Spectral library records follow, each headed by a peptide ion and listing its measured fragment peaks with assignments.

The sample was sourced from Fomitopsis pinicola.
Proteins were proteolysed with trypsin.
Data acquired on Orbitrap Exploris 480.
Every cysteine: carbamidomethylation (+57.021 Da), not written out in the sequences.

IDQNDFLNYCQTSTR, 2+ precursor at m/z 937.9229
120.0805 14 imm. F
162.8719 12
193.8275 12
226.5318 67
226.5644 100
244.0948 19
355.1550 12
363.1977 17 y3
377.1479 15
387.6998 11
394.6832 14
752.3344 41 y6
801.3531 12
915.4051 34 y7
1029.4437 81 y8
1142.5194 50 y9
1289.5789 31 y10
1290.6138 19
1518.6553 28 y12
1574.8479 13
P(correct): 0.99

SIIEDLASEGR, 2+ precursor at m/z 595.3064
120.0804 55
129.1026 29
136.0758 39
137.3968 11
143.1182 13
146.6799 13
169.0666 12
173.1282 75 a2
174.4712 12
175.1193 20 y1
201.1230 47 b2
210.0238 10
226.5415 100
239.0947 20
243.1373 13
285.0097 21
286.0085 13
287.0116 16
298.5303 11
299.0636 15
301.0591 11
355.0702 42
357.0658 55
519.2499 20 y5
613.3370 16
632.3334 17 y6
747.3687 30 y7
760.4034 12
858.4061 11 y8-18
876.4088 47 y8
989.4872 44 y9
P(correct): 0.99

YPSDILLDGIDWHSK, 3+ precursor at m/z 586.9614
120.0815 10
129.1030 10 y1-18
136.0757 35 imm. Y
143.1178 7
170.5246 4
175.1177 4
183.1134 4
199.1808 5
225.0987 7
226.5512 100
233.1289 5 a2
300.1199 10 PSD internal
326.4576 5
371.2058 7 y3
372.2030 4
385.2129 4
405.1758 5
413.2050 10 PSDI internal
436.2560 5
548.2677 5
557.2853 11 y4
576.2688 6 b5
651.3199 4
672.3177 11 y5
689.3533 10 b6
842.4182 11 y7
853.4601 5
957.4561 16 y8
1059.7343 5
1070.5343 7 y9
1342.9480 5
P(correct): 0.99

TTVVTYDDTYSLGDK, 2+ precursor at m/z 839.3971
149.0731 12
154.7993 11
171.1490 14
173.1301 11 TV-28 internal
175.6055 13
175.6843 12
185.0927 58 b2-18
201.1235 16 TV internal
203.1044 22 b2
207.3510 10
226.5325 51
226.5643 91
237.1238 12
282.1849 11
284.1610 100 b3-18
302.1712 30 b3
316.4972 11
519.2798 22 y5
783.3948 14 y7
806.3069 12
988.3350 12
1013.4348 34 y9
1176.5026 30 y10
1230.6583 14
1277.5569 63 y11
1289.9821 14
1376.6223 26 y12
1377.6145 29 y12 iso1
1554.6331 15
P(correct): 0.99